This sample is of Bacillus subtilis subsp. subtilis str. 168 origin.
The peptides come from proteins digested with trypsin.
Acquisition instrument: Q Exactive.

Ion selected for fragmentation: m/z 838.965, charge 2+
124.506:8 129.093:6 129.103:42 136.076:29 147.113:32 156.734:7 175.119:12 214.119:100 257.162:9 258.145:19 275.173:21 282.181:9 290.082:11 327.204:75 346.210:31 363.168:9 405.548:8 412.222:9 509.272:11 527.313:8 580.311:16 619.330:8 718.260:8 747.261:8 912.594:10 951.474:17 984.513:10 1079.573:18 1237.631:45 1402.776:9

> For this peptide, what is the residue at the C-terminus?
Lysine, symbol K.

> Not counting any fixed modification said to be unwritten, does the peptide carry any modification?
No reportable modification.

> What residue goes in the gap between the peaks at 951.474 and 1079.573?
The distance between the peaks is 128.099, which fits the residue mass of lysine (K), 128.095.

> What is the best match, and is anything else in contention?
VNLLSAKEEIAYAQK (99%)

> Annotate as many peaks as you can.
[(129.103, "y1-H2O"), (136.076, "Imm-Y"), (147.113, "y1"), (214.119, "b2"), (257.162, "y2-H2O"), (258.145, "y2-NH3"), (275.173, "y2"), (327.204, "b3"), (346.210, "y3"), (363.168, "YAQ internal"), (509.272, "y4"), (527.313, "b5"), (580.311, "y5"), (619.330, "y11 2+"), (951.474, "y8"), (1079.573, "y9"), (1237.631, "y11"), (1402.776, "b13")]

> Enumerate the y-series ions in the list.
y1, y2, y3, y4, y5, y8, y9 and y11.